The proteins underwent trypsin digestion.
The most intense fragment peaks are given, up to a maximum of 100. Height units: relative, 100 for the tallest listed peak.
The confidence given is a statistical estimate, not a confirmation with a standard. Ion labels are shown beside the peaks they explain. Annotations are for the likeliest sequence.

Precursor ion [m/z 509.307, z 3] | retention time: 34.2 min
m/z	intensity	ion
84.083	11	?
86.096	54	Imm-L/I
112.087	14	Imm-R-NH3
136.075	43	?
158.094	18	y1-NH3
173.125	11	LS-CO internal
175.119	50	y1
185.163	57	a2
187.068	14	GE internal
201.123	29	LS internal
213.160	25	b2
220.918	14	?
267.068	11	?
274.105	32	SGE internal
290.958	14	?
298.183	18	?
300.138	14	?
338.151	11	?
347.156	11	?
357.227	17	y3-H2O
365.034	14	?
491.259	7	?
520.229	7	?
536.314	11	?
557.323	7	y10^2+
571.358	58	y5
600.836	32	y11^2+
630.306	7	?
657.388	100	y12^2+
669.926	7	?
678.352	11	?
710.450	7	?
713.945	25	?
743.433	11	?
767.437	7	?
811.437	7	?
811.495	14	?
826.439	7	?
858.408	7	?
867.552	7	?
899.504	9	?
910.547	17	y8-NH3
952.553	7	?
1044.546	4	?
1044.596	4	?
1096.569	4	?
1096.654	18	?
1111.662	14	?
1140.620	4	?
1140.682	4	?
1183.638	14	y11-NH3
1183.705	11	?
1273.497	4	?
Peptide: VILSGEVTRPVTVR
Chance of being right: 90%
PTMs: none
Calculated monoisotopic mass: 1524.8988 Da
Bonds covered: 5 of 13
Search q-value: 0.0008
Residues whose order the peaks leave open: V1-I2, G5-R9, P10-V13